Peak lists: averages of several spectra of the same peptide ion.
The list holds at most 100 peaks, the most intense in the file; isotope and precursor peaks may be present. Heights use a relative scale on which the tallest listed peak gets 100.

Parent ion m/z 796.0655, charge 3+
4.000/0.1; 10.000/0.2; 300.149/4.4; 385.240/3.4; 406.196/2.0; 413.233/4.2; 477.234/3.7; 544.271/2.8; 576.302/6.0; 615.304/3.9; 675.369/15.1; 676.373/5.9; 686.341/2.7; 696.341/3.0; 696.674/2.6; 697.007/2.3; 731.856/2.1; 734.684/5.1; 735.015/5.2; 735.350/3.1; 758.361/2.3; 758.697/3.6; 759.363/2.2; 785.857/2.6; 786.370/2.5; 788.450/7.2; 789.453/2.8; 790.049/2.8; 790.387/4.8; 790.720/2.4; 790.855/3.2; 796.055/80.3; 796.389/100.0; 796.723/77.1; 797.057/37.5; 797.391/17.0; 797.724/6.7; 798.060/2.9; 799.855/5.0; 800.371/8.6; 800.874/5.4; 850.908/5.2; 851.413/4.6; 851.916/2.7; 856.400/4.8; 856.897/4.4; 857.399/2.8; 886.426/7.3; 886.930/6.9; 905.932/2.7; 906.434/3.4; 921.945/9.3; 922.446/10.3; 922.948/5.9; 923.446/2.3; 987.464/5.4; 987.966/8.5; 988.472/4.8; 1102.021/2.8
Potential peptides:
  LADLMAATHDFSTSHIVVAGSSR - very strong, 99%
Modifications: none
Elemental formula: C102H164N30O34S
Calculated mass: 2385.1747 Da
Bond coverage: 13 of 22
Residues whose order the peaks leave open: T8-H9, D10-H15, G20-R23
Fragment assignments: b3 = 300.149; a4 = 385.240; y4 = 406.196; b4 = 413.233; y5 = 477.234; b5 = 544.271; y6 = 576.302; b6 = 615.304; y7 = 675.369; y7+i = 676.373; b7 = 686.341; y20^3 = 696.341; y20^3+i = 696.674; y20^3+2i = 697.007; y14^2 = 731.856; y21^3 = 734.684; y21^3+i = 735.015; y21^3+2i = 735.350; y22^3 = 758.361; y22^3+i = 758.697; y8 = 788.450; y8+i = 789.453; parent-H2O^3 = 790.049; parent-NH3^3 = 790.387; parent-NH3^3+i = 790.720; b15-H2O^2 = 790.855; parent^3 = 796.055; parent^3+i = 796.389; parent^3+2i = 796.723; parent^3+3i = 797.057; b15^2 = 799.855; b15^2+i = 800.371; b15^2+2i = 800.874; y16^2 = 850.908; y16^2+i = 851.413; y16^2+2i = 851.916; b16^2 = 856.400; b16^2+i = 856.897; b16^2+2i = 857.399; y17^2 = 886.426; y17^2+i = 886.930; b17^2 = 905.932; b9-H2O = 906.434; y18^2 = 921.945; y18^2+i = 922.446; y18^2+2i = 922.948; y18^2+3i = 923.446; y19^2 = 987.464; y19^2+i = 987.966; y19^2+2i = 988.472

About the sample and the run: This one is from Zea mays. The fragments were produced by CID.